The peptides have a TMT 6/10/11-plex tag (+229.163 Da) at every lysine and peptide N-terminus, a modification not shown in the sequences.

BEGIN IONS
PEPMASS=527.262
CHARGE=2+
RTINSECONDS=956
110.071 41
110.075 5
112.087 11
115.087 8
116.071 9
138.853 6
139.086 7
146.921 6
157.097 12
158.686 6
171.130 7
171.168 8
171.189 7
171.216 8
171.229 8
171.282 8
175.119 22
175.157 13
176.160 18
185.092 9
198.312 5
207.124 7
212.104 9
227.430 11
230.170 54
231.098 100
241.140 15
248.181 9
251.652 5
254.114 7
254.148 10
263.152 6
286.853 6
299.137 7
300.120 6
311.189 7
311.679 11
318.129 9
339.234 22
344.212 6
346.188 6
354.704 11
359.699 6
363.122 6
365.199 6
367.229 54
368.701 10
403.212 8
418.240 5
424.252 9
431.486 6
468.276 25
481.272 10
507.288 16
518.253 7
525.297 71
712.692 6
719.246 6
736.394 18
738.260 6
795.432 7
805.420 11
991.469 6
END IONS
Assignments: 231.098 [y2 +PD], 318.129 [y3 +S], 367.229 [b1 +H], 468.276 [b2 +T], 525.297 [b3 +G], 311.679 [b4++ +P], 736.394 [b5 +N], 368.701 [b5++], 300.120 [y3-H2O], 507.288 [b3-H2O], 359.699 [b5-H2O++], 805.420 [b6-H2O], 403.212 [b6-H2O++], 339.234 [a1], 518.253 [precursor-H2O++], 157.097 [internal-SP-CO], 185.092 [internal-SP], 212.104 [internal-PN], 299.137 [internal-PNS], 110.071 [immonium H], 230.170 [whole tag]
Assignment: HTGPNSPD
Confidence: almost certain
Calculated mass: 1052.5090 Da; Matched intensity: 60%; Cleavages seen: 6 of 7; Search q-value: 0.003; Neutral mass: 1052.509 Da; Order taken from the database: P7-D8

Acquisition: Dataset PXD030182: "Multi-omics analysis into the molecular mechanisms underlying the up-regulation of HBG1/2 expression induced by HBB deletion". organism=Homo sapiens. Experimental condition: strain: HUDEP2; material: cells; mixed conditions: wild type and HBB knockout. Proteins were proteolysed with trypsin. Tandem mass spectra were obtained on LTQ Orbitrap by means of HCD fragmentation.